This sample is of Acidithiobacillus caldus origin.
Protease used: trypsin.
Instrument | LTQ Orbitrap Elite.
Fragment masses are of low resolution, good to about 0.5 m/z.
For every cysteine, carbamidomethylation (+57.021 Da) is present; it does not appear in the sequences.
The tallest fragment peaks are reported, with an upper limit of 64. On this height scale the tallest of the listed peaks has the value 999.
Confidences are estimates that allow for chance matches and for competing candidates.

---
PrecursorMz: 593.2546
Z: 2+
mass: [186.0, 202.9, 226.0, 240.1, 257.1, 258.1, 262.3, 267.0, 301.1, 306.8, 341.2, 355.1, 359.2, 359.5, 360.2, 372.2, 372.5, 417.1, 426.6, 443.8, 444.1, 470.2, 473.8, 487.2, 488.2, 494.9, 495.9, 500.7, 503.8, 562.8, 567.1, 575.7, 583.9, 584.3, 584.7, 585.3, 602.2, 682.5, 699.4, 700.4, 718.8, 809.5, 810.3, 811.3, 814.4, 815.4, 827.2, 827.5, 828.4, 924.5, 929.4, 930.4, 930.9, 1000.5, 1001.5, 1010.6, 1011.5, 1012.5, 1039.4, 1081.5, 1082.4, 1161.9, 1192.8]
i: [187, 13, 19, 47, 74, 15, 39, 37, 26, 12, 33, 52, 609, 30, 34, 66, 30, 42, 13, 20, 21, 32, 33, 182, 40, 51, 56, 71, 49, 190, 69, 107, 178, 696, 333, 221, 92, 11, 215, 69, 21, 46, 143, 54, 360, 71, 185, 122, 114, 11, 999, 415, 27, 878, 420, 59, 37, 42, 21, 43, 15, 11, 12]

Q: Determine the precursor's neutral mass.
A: The neutral mass is 1184.495 Da, from (m/z − 1.00728) × 2.

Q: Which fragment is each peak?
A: 262.3 = y2; 359.2 = y3; 814.4 = y7; 929.4 = y8; 1000.5 = y9; 500.7 = y9 2+; 186.0 = b2; 257.1 = b3; 372.2 = b4; 602.2 = b6; 827.2 = b8; 1039.4 = b10; 240.1 = b3-NH3; 355.1 = b4-NH3; 809.5 = b8-H2O; 810.3 = b8-NH3; 487.2 = y4 or b5; 699.4 = y6 or b7; 811.3 = b8-NH3 13C; 815.4 = y7 13C; 930.4 = y8 13C; 1001.5 = y9 13C

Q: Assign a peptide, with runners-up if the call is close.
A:
  NAADDDPQPDK 0.99